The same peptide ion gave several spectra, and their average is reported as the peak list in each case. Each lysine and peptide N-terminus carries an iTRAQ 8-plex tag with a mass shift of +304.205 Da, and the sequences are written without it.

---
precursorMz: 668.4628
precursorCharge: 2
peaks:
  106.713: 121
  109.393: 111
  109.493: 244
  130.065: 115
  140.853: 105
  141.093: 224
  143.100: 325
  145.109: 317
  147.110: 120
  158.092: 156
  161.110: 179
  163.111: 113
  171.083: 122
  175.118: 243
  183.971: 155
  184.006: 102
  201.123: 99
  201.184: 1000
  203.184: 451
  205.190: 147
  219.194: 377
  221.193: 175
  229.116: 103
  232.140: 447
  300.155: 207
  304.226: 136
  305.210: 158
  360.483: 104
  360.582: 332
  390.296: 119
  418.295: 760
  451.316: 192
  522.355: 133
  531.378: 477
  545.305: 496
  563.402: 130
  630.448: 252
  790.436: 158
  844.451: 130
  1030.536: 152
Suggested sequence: LLVLAAK (99%)
Modified residues: only the fixed ones; Chemical formula: C49[13C]14H114N14[15N]2O14; Monoisotopic mass: 1334.9111 Da; Matched intensity: 22%; Protein: T-complex protein 1 subunit theta (CCT8, Q94K05); Residues the ladder does not order: L4-A5
What each peak is: 418.295 (b1); 531.378 (b2); 630.448 (b3); 451.316 (y1); 305.210 (whole tag); 522.355 (y2); 390.296 (a1)

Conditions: The specimen is from Arabidopsis thaliana. Ion dissociation was performed by HCD.